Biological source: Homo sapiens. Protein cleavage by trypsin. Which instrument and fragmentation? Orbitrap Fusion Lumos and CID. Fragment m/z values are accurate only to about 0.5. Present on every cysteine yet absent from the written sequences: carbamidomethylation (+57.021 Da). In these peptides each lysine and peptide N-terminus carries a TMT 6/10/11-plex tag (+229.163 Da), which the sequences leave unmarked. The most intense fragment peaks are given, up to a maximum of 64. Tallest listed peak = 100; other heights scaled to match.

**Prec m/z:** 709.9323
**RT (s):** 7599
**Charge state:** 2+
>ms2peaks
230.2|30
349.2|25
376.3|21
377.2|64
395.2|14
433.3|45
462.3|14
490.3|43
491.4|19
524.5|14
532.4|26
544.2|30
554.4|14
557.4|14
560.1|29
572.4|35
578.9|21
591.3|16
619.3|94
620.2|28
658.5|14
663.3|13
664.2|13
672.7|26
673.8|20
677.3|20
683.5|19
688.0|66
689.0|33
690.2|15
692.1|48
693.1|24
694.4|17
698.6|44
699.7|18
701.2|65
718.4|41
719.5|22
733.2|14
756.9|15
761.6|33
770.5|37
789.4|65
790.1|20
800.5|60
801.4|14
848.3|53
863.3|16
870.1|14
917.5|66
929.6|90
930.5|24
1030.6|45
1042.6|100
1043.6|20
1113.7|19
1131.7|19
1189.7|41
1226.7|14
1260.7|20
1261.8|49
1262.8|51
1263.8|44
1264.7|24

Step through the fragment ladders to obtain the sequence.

Precursor m/z 709.9323 at 2+ works out to 1417.850 Da neutral mass.

From a start of water plus a proton (19.018), the y ions read from the C-terminal end:
y(n) 800.5: +781.5 = a gap that this step does not resolve
y(n) 929.6: +129.1 = E
y(n) 1042.6: +113.0 = L/I
End of the y ladder to MH+: 376.3 = F with the terminal +229.16

Here is the b series, read from the N-terminus and starting from a proton (1.007):
b1 377.2: +376.2 = F with the terminal +229.16
b2 490.3: +113.1 = L/I
b3 619.3: +129.0 = E
b4 718.4: +99.1 = V
b5 789.4: +71.0 = A
b6 917.5: +128.1 = Q
b7 1030.6: +113.1 = L/I
b8 1131.7: +101.1 = T
Step from the last b ion to MH+ less water: 269.1 = a gap that may be L/I + R (this step gives no order)

Combined: FLEVAQLT[269.1 Da]. These steps give only the mass of each gap. Any L could be I.

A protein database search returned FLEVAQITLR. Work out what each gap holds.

Gap 269.1 -> LR (269.185)
The whole peptide comes to 1417.850 Da, against 1417.850 measured.

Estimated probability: 0.99
Peak assignments: a1 = 349.2; b1 = 377.2; a2 = 462.3; b2 = 490.3; b2 M+1 = 491.4; a3 = 591.3; b3 = 619.3; b3 M+1 = 620.2; precursor-H2O^2+ = 701.2; b4 = 718.4; b4 M+1 = 719.5; b5 = 789.4; y7 = 800.5; y7 M+1 = 801.4; b6 = 917.5; y8 = 929.6; y8 M+1 = 930.5; b7 = 1030.6; y9 = 1042.6; y9 M+1 = 1043.6; b8-H2O = 1113.7; b8 = 1131.7; b9-H2O = 1226.7